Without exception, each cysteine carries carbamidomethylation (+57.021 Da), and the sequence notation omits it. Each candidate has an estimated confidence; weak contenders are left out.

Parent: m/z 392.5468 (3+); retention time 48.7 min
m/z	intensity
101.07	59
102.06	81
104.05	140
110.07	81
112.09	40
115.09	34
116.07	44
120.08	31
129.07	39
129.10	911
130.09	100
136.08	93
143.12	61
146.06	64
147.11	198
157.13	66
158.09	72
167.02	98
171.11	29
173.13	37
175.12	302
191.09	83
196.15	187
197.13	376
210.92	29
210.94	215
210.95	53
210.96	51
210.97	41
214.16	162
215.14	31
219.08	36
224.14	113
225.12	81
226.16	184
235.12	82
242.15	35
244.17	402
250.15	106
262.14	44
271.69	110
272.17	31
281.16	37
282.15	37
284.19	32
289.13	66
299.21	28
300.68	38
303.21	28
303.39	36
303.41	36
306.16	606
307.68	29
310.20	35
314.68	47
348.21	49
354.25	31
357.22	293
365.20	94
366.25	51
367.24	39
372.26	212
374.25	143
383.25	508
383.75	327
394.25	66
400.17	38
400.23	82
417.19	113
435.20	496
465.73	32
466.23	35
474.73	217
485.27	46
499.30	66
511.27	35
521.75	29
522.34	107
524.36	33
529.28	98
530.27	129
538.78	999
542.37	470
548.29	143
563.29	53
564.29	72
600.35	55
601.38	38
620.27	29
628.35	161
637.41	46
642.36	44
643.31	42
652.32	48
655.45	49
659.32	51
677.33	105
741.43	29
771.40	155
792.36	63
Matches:
1. VKRDEIEMR	firm, 99%
Mass error: +4.9 ppm; Matched intensity: 35%; Bonds covered: 8 of 8; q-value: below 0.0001; Source protein: NADH dehydrogenase [ubiquinone] 1 alpha subcomplex subunit 13 (ND-B16.6, Q9W402); Protein positions: 61-69; Species: Drosophila melanogaster; Residues whose order the peaks leave open: none
Explained peaks: 175.12 = y1; 306.16 = y2; 435.20 = y3; 548.29 = y4; 677.33 = y5; 792.36 = y6; 474.73 = y7++; 538.78 = y8++; 499.30 = b4; 250.15 = b4++; 628.35 = b5; 314.68 = b5++; 741.43 = b6; 158.09 = y1-NH3; 289.13 = y2-NH3; 417.19 = y3-H2O; 659.32 = y5-H2O; 465.73 = y7-H2O++; 600.35 = a5; 400.23 = int KRD; 529.28 = int KRDE; 102.06 = imm(E); 104.05 = imm(M); 112.09 = imm(R-NH3); 466.23 = y7-H2O++ 13C
Likely also present: QLGLKPK (2+), giving 147.11 = y1; 242.15 = b2; 244.17 = y2; 372.26 = y3; 542.37 = y5; 637.41 = b6; 655.45 = y6

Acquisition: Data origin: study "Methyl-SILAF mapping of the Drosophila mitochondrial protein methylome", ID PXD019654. The sample derives from Drosophila melanogaster. Enzyme: trypsin. Frag. method: HCD.